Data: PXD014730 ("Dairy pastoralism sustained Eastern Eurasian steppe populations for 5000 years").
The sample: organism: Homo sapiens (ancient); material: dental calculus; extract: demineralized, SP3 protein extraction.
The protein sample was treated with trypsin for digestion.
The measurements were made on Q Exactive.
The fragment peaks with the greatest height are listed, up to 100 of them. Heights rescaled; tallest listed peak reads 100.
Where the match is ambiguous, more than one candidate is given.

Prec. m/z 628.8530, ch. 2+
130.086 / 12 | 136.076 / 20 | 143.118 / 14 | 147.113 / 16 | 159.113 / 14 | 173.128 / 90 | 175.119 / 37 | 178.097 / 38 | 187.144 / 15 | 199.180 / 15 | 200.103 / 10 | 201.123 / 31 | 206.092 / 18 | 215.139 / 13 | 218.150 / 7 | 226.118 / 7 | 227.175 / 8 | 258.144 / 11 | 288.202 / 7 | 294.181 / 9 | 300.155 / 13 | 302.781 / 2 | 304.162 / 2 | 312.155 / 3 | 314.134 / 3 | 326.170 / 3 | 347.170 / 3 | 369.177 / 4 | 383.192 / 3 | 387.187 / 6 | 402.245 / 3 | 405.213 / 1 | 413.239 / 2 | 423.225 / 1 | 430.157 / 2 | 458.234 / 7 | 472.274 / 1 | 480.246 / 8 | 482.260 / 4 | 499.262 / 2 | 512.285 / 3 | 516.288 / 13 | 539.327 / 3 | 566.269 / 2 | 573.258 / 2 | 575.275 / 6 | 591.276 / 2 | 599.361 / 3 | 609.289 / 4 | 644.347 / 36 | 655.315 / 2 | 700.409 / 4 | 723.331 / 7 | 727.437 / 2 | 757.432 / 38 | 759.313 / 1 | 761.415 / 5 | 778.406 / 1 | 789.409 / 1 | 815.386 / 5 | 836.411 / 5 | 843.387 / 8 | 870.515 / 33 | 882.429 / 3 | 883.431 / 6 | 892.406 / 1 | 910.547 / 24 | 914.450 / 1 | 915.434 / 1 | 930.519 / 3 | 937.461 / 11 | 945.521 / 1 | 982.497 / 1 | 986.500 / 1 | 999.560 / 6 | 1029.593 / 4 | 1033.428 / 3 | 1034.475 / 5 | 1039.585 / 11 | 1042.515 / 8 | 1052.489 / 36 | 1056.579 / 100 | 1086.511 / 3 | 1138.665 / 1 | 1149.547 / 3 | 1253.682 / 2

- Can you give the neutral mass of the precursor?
  1255.691 Da; that is (m/z − 1.00728) times 2.

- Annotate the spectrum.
  175.119 (y1), 402.245 (y3), 516.288 (y4), 644.347 (y5), 757.432 (y6), 870.515 (y7), 999.560 (y8), 1056.579 (y9), 201.123 (b2), 258.144 (b3), 387.187 (b4), 499.262 (y4-NH3), 369.177 (b4-H2O), 482.260 (b5-H2O), 173.128 (a2), 199.180 (internal LI-CO), 227.175 (internal LI), 300.155 (internal GEL), 413.239 (internal GELI)

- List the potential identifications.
  TVGELIQNQVR (0.99)

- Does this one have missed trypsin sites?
  No missed cleavages.

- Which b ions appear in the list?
  b2, b3 and b4.

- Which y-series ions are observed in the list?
  y1, y3, y4, y5, y6, y7, y8 and y9.

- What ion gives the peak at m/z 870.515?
  m/z 870.515 is y7: the last 7 residues (LIQNQVR), charge 1+.